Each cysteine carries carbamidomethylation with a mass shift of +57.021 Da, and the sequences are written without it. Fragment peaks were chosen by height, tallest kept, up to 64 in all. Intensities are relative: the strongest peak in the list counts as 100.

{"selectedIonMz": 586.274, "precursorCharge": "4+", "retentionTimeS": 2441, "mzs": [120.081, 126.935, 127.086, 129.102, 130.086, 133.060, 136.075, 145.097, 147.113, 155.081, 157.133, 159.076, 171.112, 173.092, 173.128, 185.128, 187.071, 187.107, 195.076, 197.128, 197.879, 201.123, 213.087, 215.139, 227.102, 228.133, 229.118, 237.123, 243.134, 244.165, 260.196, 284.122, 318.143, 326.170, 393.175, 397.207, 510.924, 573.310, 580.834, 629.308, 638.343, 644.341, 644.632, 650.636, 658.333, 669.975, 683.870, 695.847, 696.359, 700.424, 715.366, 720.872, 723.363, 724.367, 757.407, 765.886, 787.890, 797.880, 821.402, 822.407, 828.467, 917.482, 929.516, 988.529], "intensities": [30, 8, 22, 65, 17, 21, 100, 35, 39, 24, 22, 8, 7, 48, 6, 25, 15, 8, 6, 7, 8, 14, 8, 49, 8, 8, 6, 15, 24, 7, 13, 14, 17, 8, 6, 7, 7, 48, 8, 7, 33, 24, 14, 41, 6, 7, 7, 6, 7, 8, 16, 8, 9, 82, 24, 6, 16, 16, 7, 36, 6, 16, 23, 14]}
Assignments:
y1 147.113
y2 260.196
y10²⁺ 580.834
y11²⁺ 638.343
y12²⁺ 695.847
y13²⁺ 724.367
y14²⁺ 797.880
y17³⁺ 650.636
b2 173.092
b4 393.175
y1-H2O 129.102
y1-NH3 130.086
y13-H2O²⁺ 715.366
y14-CH4SO²⁺ 765.886
b2-H2O 155.081
b3-H2O 318.143
a2 145.097
internal DA-CO 159.076
internal DA 187.071
internal PE 227.102
internal GPE 284.122
imm. Y 136.075
Proposed peptides: {"ATYGPEEM(+15.99)GDDADEESKKLLK": "good"}
Molecular formula: C98H156N24O40S
Calculated mass: 2341.0631 Da
Matched intensity: 50%
Bonds covered: 9 of 20
Order taken from the database: A1-T2, Y3-G4, P5-E7, A12-L19

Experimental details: The peptides come from proteins digested with trypsin. The experiment used HCD for fragmentation.